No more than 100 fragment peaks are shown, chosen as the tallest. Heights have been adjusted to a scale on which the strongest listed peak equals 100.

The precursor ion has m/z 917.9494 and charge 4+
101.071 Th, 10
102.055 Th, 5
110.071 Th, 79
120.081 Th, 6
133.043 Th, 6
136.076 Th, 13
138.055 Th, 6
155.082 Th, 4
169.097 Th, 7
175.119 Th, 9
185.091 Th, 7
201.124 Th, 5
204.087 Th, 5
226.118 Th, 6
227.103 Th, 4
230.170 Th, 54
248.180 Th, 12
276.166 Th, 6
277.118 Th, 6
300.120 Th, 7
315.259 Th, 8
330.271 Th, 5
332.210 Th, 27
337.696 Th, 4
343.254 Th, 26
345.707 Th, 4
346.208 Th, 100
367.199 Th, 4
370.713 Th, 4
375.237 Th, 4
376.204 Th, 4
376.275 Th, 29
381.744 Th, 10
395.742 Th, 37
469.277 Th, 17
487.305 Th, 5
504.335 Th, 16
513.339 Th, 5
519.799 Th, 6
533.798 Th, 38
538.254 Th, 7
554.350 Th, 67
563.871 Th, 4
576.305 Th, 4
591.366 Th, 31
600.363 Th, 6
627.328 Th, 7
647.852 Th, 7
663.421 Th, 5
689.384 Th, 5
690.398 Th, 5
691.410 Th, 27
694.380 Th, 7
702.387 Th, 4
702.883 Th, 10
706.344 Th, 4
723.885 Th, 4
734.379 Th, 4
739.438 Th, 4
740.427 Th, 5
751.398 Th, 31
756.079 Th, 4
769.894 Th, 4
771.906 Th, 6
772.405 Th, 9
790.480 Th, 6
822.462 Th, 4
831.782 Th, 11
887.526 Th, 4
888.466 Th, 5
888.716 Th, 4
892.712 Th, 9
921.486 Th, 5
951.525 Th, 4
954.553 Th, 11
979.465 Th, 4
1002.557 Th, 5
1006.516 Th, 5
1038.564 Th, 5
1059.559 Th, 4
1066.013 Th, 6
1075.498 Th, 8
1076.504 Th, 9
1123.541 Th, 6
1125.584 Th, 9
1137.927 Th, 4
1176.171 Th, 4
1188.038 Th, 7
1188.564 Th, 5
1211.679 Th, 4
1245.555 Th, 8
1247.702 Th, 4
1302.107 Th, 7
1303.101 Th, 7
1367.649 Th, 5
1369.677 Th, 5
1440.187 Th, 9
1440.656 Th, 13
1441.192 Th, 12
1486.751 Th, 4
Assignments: {"immonium Q": 101.071, "immonium E": 102.055, "immonium H": 110.071, "immonium F": 120.081, "immonium C(cam)": 133.043, "internal SL": 201.124, "whole tag": 230.170, "internal FE": 277.118, "a1": 315.259, "b4-NH3(2+)": 337.696, "b1": 343.254, "b4(2+)": 346.208, "y4-H2O(2+)": 367.199, "y4(2+)": 376.204, "y1": 376.275, "b5(2+)": 395.742, "b6(2+)": 469.277, "y2-NH3": 487.305, "y2": 504.335, "b7(2+)": 533.798, "b3": 554.350, "y3": 591.366, "b9(2+)": 647.852, "b4": 691.410, "y4-NH3": 734.379, "y4": 751.398, "b11(2+)": 769.894, "b5": 790.480, "y12(2+)": 921.486, "y6": 951.525, "y7": 1038.564, "y14(2+)": 1066.013, "y8": 1125.584, "y16(2+)": 1188.038, "y17(2+)": 1245.555, "y18(2+)": 1302.107}
Ranking: {"(tmt)-IPNHVFEIDEDC(cam)EK(tmt)DEDSSSLC(cam)SQK(tmt)": "99%"}
PTMs: a TMT 6/10/11-plex tag on the N-terminus, carbamidomethylation on C12, a TMT 6/10/11-plex tag on K14, carbamidomethylation on C22 and a TMT 6/10/11-plex tag on K25
Mass error: +2.6 ppm
Intensity explained: 62%
Species: Rattus norvegicus
Neutral mass: 3667.768 Da

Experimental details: The biological source of the sample is Rattus norvegicus. Sample details: strain: INS-1E; material: cell lysate; medium: Krebs-Ringer bicarbonate HEPES buffer; extract: TiO2 phosphopeptide-enriched; multiplexed conditions: high glucose 16.7 mM and low glucose 2.5 mM at 5, 30 and 60 min. Digestion of the proteins employed trypsin. Data acquired on LTQ Orbitrap Elite.